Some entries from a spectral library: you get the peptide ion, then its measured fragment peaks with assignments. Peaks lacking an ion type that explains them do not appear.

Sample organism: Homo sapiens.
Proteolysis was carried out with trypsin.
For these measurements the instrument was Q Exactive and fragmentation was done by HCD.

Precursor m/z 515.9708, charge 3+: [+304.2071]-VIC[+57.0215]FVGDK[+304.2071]
120.0811	100	Imm-F
157.0973	2	int VG
219.1495	4	int FV-CO
247.1446	2	int FV
272.1242	1	int VGD
305.2144	13	cleaved tag
376.2881	13	a1
404.2831	53	b1
451.3203	24	y1
489.3726	2	a2
566.3477	9	y2
623.3686	41	y3
649.4033	10	a3
677.3980	37	b3
722.4376	4	y4
796.4721	8	a4
824.4661	8	b4
Estimated confidence: 99%

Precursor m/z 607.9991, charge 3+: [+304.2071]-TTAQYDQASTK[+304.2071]
101.0713	23	Imm-Q
136.0757	100	Imm-Y
172.1080	3	int AQ-CO
200.1028	8	int AQ
244.0927	11	int DQ
251.1026	6	int YD-CO
279.0974	17	int YD
305.2139	16	cleaved tag
406.2620	16	b1
407.1561	6	int QYD
451.3198	37	y1
489.2991	17	b2-H2O
507.3098	35	b2
534.3582	3	y2-H2O
550.3506	7	a3
552.3674	22	y2
560.3368	8	b3-H2O
578.3464	53	b3
639.3993	35	y3
678.4095	11	a4
706.4049	72	b4
710.4367	14	y4
821.4684	3	y5-NH3
869.4677	7	b5
984.4956	12	b6
Estimated confidence: 99%

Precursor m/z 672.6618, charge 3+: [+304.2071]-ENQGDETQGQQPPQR
101.0714	23	Imm-Q
102.0554	14	Imm-E
173.0559	4	int GD
175.1191	25	y1
186.0875	15	int QG
226.1189	10	int QP
230.1142	7	int TQ
245.0775	7	int DE
249.1454	5	y4 2+
286.1511	5	y2-NH3
303.1768	5	y2
305.2143	13	cleaved tag
314.1456	5	int QGQ
323.1720	5	int QPP
383.2037	11	y3-NH3
400.2308	25	y3
406.2611	6	a1
434.2573	33	b1
479.2737	4	y4-H2O
480.2562	24	y4-NH3
497.2832	100	y4
520.3055	5	a2
548.3004	26	b2
608.3142	6	y5-NH3
625.3420	12	y5
648.3628	7	a3
676.3602	15	b3
716.3539	5	b4-NH3
733.3804	11	b4
736.3742	4	y6-NH3
753.3997	8	y6
810.4219	44	y7
831.3876	7	b5-NH3
848.4068	30	b5
921.4531	8	y8-NH3
938.4805	17	y8
949.4545	4	a6
977.4493	13	b6
1039.5254	9	y9
1060.4861	5	b7-H2O
1078.4938	4	b7
Estimated confidence: 99%

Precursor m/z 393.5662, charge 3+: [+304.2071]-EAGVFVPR
102.0553	2	Imm-E
112.0871	6	Imm-R-NH3
120.0809	100	Imm-F
136.5892	1	y2 2+
157.0970	1	int GV
157.1081	3	y1-H2O
158.0923	12	y1-NH3
169.1333	1	int VP-CO
175.1188	52	y1
197.1283	1	int VP
219.1490	32	int VF-CO
247.1438	7	int VF
254.1610	5	y2-H2O
255.1449	53	y2-NH3
272.1713	76	y2
304.1655	1	int GVF
305.2138	10	cleaved tag
354.2131	3	y3-NH3
371.2398	23	y3
406.2617	15	a1
434.2566	64	b1
477.2992	6	a2
487.2822	2	b2-H2O
505.2936	42	b2
518.3080	79	y4
534.3204	6	a3
544.3051	3	b3-H2O
562.3150	85	b3
617.3756	4	y5
633.3885	11	a4
661.3831	11	b4
674.3991	3	y6
Estimated confidence: 99%